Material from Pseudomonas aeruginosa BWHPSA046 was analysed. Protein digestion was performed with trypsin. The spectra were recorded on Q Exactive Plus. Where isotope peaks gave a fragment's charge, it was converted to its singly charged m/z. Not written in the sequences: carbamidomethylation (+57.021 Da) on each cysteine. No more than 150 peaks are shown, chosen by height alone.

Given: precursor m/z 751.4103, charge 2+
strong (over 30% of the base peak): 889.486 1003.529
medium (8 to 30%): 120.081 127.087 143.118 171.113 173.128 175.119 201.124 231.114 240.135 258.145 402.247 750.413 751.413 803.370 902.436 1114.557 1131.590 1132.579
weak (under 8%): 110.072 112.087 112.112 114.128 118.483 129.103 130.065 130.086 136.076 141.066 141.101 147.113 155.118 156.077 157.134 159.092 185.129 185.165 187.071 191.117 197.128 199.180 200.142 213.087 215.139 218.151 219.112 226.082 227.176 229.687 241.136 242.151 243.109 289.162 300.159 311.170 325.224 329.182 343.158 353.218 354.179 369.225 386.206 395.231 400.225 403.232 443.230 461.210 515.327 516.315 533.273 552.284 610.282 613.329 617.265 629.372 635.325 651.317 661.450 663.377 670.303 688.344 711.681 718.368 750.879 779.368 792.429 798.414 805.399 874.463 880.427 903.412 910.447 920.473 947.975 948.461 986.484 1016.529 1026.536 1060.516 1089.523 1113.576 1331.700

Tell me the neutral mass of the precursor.
Neutral mass: 1500.806 Da; formula: (m/z − 1.00728) × 2.

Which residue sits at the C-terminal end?
That is arginine (R).

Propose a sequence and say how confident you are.
AVSIQNPYNLLNR
Confidence: very strong, 99%
Not ruled out: none found

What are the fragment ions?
{"112.087": "imm(R-NH3)", "136.076": "imm(Y)", "143.118": "a2", "171.113": "b2", "173.128": "internal SI-CO", "175.119": "y1", "199.180": "internal LL-CO", "201.124": "internal SI", "227.176": "internal LL", "240.135": "b3-H2O", "241.136": "b3-H2O isotope", "242.151": "internal IQ", "243.109": "internal QN", "258.145": "b3", "289.162": "y2", "311.170": "internal SIQ-H2O", "329.182": "internal SIQ", "353.218": "b4-H2O", "402.247": "y3", "515.327": "y4", "613.329": "b6", "629.372": "y5", "751.413": "precursor++", "792.429": "y6", "889.486": "y7", "1003.529": "y8", "1114.557": "y9-NH3", "1131.590": "y9", "1331.700": "y11"}

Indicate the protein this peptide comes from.
Protein tas (ALP65_00502, A0A3S3SXS9), residues 200 to 212; the same sequence is also encoded elsewhere (other genes: 8).

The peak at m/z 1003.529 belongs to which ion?
The peak at m/z 1003.529 is the ion y8, which here means the last 8 residues (NPYNLLNR), charge 1+.

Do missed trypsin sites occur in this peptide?
No site was missed.